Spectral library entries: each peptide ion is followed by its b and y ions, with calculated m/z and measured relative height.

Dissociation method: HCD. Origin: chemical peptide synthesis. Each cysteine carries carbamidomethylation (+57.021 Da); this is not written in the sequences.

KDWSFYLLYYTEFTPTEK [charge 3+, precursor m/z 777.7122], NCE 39
147.113	260	y1
244.129	120	b2
276.155	160	y2
377.203	150	y3
430.208	50	b3
474.256	999	y4
575.304	270	y5
664.309	200	b5
722.372	160	y6
827.372	280	b6
851.415	160	y7
940.456	310	b7
952.462	200	y8
1053.540	200	b8
1115.526	90	y9
1216.604	60	b9

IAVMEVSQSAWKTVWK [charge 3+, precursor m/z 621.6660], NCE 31
147.113	220	y1
185.128	999	b2
284.197	290	b3
333.192	460	y2
415.237	20	b4
424.245	20	y6²⁺
432.261	70	y3
503.279	50	y8²⁺
533.308	190	y4
544.280	30	b5
567.309	60	y9²⁺
610.825	410	y10²⁺
660.359	430	y11²⁺
661.403	160	y5
716.369	100	b13²⁺
724.880	649	y12²⁺
730.380	20	b7
790.401	969	y13²⁺
839.935	689	y14²⁺
847.482	200	y6
875.453	460	y15²⁺
918.520	170	y7
1005.552	340	y8
1133.610	100	y9
1220.642	440	y10
1319.711	140	y11
1448.753	80	y12
1579.794	20	y13

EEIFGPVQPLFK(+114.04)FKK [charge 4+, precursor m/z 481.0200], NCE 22
147.113	10	y1
259.092	20	b2
341.211	50	y7³⁺
372.177	20	b3
449.271	130	y10³⁺
462.787	20	y6²⁺
468.278	100	y11³⁺
511.313	999	y7²⁺
517.301	90	y12³⁺
519.245	10	b4
554.996	20	y13³⁺
575.343	150	y8²⁺
576.266	180	b5
624.877	90	y9²⁺
664.414	10	y4
673.319	60	b6
673.403	50	y10²⁺
701.914	80	y11²⁺
772.388	70	b7
775.448	20	y12²⁺
811.482	30	y5
1021.619	20	y7

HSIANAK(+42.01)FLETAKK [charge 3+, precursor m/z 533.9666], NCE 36
147.113	160	y1
225.098	410	b2
275.208	280	y2
338.182	250	b3
345.213	30	y6²⁺
346.245	160	y3
382.706	70	b7²⁺
409.219	270	b4
418.747	70	y7²⁺
447.293	390	y4
456.240	10	b8²⁺
503.800	60	y8²⁺
523.262	350	b5
539.319	30	y9²⁺
576.335	460	y5
594.299	739	b6
689.419	709	y6
764.405	400	b7
836.488	999	y7
911.473	180	b8
1006.593	120	y8
1077.630	40	y9
1153.600	10	b10
1191.673	10	y10
1262.710	10	y11

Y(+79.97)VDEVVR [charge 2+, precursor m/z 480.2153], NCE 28
175.119	350	y1
274.187	130	y2
343.105	110	b2
373.256	190	y3
458.132	40	b3
502.298	210	y4
587.175	20	b4
617.325	999	y5
716.394	110	y6

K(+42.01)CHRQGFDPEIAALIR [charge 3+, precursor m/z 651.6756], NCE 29
175.119	40	y1
312.655	10	b4²⁺
331.143	30	b2
376.685	30	b5²⁺
401.287	10	y3
405.195	50	b6²⁺
441.774	150	y8²⁺
468.202	20	b3
472.324	60	y4
478.730	70	b7²⁺
536.243	999	b8²⁺
543.361	160	y5
584.769	30	b9²⁺
624.303	20	b4
649.291	170	b10²⁺
656.445	140	y6
705.833	60	b11²⁺
741.351	90	b12²⁺
743.412	50	y13²⁺
776.870	30	b13²⁺
785.488	60	y7
811.942	150	y14²⁺
833.412	10	b14²⁺
882.541	490	y8
891.957	50	y15²⁺
956.452	30	b7
997.568	40	y9
1071.479	140	b8
1297.574	10	b10

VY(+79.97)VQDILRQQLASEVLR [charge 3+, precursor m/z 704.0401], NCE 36
175.119	130	y1
288.203	20	y2
343.105	819	b2
387.271	70	y3
442.174	140	b3
516.314	20	y4
534.268	20	b8²⁺
570.232	30	b4
598.297	10	b9²⁺
600.346	110	y10²⁺
603.346	80	y5
656.888	210	y11²⁺
674.383	170	y6
685.259	30	b5
713.430	450	y12²⁺
770.944	440	y13²⁺
787.467	120	y7
798.343	10	b6
834.973	619	y14²⁺
884.507	999	y15²⁺
915.526	60	y8
1006.022	350	y16²⁺
1043.584	90	y9
1067.529	20	b8

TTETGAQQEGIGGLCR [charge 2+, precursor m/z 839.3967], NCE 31
175.119	80	y1
203.103	220	b2
332.145	90	b3
335.150	200	y2
433.193	60	b4
448.234	40	y3
490.214	40	b5
505.255	240	y4
561.251	50	b6
562.277	999	y5
675.361	110	y6
732.382	879	y7
817.369	70	b8
861.425	719	y8
989.483	799	y9
1117.542	589	y10
1188.579	350	y11
1245.600	729	y12
1346.648	380	y13
1475.691	140	y14

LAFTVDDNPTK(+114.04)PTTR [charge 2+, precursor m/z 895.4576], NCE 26
175.119	20	y1
185.128	50	b2
332.197	70	b3
433.245	110	b4
474.267	999	y4
532.313	50	b5
647.340	40	b6
679.339	70	y11²⁺
716.405	80	y5
729.863	120	y12²⁺
762.367	60	b7
803.397	180	y13²⁺
817.453	50	y6
838.916	50	y14²⁺
876.410	70	b8
914.505	549	y7
1028.548	220	y8
1143.575	160	y9
1258.602	500	y10
1316.648	220	b11
1357.671	150	y11
1458.718	90	y12